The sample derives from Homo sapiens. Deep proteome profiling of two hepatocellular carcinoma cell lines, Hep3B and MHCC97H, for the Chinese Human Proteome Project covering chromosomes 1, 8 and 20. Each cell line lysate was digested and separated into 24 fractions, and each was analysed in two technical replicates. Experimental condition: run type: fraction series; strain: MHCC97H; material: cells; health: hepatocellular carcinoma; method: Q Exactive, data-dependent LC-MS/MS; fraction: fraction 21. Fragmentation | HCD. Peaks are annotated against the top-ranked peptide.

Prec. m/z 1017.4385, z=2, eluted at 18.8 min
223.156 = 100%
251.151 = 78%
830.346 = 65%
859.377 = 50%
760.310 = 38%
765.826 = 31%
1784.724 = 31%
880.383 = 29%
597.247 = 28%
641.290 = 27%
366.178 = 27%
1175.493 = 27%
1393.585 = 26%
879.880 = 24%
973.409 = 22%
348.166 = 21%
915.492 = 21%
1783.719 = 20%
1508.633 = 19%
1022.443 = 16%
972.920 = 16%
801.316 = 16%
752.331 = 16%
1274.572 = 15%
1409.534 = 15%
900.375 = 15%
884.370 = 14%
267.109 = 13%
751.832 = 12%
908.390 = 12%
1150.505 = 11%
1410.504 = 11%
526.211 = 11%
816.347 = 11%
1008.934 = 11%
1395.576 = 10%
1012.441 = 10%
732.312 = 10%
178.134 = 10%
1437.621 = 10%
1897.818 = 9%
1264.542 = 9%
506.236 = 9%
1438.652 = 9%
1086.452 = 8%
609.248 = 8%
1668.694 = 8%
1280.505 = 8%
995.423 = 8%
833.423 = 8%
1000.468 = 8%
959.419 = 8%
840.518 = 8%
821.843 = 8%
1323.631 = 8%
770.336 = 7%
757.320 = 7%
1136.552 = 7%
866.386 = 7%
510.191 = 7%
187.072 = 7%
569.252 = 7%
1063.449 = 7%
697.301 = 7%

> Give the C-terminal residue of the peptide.
It is alanine (A).

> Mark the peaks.
641.290: y6+; 770.336: y7+; 884.370: y8+; 1012.441: y9+; 1175.493: y10+; 1274.572: y11+; 1437.621: y12+; 1668.694: y14+; 1783.719: y15+; 251.151: b2+; 366.178: b3+; 526.211: b4+; 597.247: b5+; 760.310: b6+; 859.377: b7+; 1022.443: b8+; 1150.505: b9+; 1264.542: b10+; 1393.585: b11+; 697.301: b11++; 765.826: b12++; 830.346: b13++; 879.880: b14++; 908.390: b15++; 972.920: b16++; 752.331: y7-H2O+; 348.166: b3-H2O+; 757.320: b12-NH3++; 821.843: b13-NH3++; 223.156: a2+; 569.252: a5+; 732.312: a6+; 1008.934: p-NH3++; 187.072: internal-GE; 267.109: internal-EH; 510.191: internal-NEHE; 880.383: b14++ isotope; 1784.724: y15+ isotope

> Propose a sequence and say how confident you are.
- HIDC(+57.02)AYVYQNEHEVGEA	99%

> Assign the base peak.
m/z 223.156 is a2+: the first 2 residues (HI), charge 1+, minus CO.

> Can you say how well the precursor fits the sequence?
With a calculated m/z of 1017.4365, the error comes to +1.9 ppm.